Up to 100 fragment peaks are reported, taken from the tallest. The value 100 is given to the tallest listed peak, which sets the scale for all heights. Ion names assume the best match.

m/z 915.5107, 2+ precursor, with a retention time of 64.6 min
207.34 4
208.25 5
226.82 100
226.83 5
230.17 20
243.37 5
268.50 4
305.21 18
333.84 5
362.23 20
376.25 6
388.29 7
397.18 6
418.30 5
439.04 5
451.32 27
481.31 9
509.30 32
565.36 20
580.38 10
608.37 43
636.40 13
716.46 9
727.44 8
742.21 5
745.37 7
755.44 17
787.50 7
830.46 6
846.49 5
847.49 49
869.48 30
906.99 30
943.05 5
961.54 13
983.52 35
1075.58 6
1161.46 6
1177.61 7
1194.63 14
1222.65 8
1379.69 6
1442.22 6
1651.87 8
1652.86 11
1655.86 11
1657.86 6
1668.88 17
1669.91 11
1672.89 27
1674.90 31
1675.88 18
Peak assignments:
305.21 intact tag
362.23 b1
397.18 internal NPNA
451.32 y1
481.31 a2
509.30 b2
565.36 y2
580.38 a3
608.37 b3
636.40 y3
727.44 a4
755.44 b4
830.46 y5-NH3
847.49 y5
869.48 b5
906.99 precursor-NH3^2
961.54 y6
983.52 b6
1075.58 y7
1194.63 b8
1222.65 y8
1379.69 b10
Peptide matches:
1. (tmtpro)-GFVFNNPNANK(tmtpro) 0.99
Modified residues: a TMTpro tag on the N-terminus and a TMTpro tag on K11; Molecular formula: C71[13C]14H130N18[15N]4O22; Theoretical neutral mass: 1829.0081 Da; Mass error: -0.7 ppm; Intensity explained: 53%; Backbone bonds with an ion: 9 of 10; Protein's organism: Bdellovibrio bacteriovorus; Measured neutral mass: 1829.007 Da; Residues the ladder does not order: P7-N8

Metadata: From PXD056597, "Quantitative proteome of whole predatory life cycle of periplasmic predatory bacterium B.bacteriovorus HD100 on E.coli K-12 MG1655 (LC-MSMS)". Biological source: Bdellovibrio bacteriovorus HD100. The sample: strain: HD100 and K-12 MG1655; material: cell pellet; genotype: wild type; medium: Ca/HEPES buffer. Proteins were subjected to digestion with trypsin. The spectra were recorded on Orbitrap Fusion Lumos.